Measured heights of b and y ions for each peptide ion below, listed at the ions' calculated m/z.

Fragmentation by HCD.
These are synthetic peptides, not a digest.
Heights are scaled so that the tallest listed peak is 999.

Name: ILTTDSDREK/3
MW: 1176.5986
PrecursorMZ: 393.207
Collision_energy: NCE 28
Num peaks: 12
147.11 204 y1
227.18 207 b2
317.66 102 y5²⁺
375.17 336 y6²⁺
425.70 578 y7²⁺
432.26 94 y3
476.22 832 y8²⁺
532.76 566 y9²⁺
547.28 68 y4
634.32 330 y5
749.34 999 y6
850.39 338 y7

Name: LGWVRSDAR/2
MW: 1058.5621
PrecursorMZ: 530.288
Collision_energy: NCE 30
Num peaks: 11
171.11 20 b2
175.12 77 y1
246.16 999 y2
352.20 7 y6²⁺
357.19 31 b3
445.24 5 y7²⁺
448.22 22 y4
612.36 14 b5
814.42 872 b7
885.46 37 b8
946.49 8 y8

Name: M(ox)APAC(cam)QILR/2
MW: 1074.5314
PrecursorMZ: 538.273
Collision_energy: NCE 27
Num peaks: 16
175.12 40 y1
219.08 274 b2
288.20 28 y2
316.13 15 b3
345.19 4 y5²⁺
387.17 5 b4
401.29 17 y3
429.24 886 y7²⁺
464.76 20 y8²⁺
529.35 24 y4
689.38 105 y5
760.41 92 y6
788.34 5 b7
857.47 999 y7
901.43 3 b8
928.50 47 y8

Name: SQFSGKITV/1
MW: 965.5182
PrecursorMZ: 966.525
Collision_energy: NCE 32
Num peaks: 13
216.10 809 b2
219.13 23 y2
332.22 14 y3
363.17 387 b3
450.20 210 b4
460.31 147 y4
507.22 196 b5
517.33 139 y5
604.37 106 y6
635.31 360 b6
748.40 999 b7
751.43 85 y7
849.45 185 b8